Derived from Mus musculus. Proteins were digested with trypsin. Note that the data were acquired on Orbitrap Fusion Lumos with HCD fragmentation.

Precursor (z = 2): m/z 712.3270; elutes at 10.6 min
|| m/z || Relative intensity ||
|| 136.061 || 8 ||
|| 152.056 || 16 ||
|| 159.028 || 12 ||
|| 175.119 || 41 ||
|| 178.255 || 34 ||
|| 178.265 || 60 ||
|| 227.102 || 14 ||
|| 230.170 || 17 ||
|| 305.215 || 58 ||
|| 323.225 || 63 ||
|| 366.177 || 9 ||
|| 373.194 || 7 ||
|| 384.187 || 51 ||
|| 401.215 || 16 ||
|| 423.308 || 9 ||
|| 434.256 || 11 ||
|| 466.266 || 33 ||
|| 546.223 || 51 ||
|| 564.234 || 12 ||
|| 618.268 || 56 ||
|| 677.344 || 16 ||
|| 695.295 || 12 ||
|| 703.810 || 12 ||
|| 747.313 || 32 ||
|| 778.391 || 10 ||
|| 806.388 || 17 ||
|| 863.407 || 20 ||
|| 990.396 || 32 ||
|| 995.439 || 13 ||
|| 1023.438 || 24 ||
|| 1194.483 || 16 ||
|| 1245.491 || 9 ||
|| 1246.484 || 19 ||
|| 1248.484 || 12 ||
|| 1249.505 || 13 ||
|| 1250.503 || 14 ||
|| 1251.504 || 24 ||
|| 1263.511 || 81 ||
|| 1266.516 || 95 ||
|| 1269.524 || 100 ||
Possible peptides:
1. [+304.2071]-ENEEGC[+57.0215]PER [0.99]
Modifications: a TMTpro tag on the N-terminus and carbamidomethylation on C6
Bonds covered: 6 of 8
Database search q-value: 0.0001
Protein: 17S U2 SnRNP complex component HTATSF1 (Htatsf1, Q8BGC0)
Peak assignments:
m/z 175.119: y1
m/z 401.215: y3
m/z 618.268: y5
m/z 747.313: y6
m/z 990.396: y8
m/z 434.256: b1
m/z 677.344: b3
m/z 806.388: b4
m/z 863.407: b5
m/z 1023.438: b6
m/z 384.187: y3-17
m/z 778.391: a4
m/z 995.439: a6
m/z 703.810: precursor-17^2+
m/z 305.215: whole tag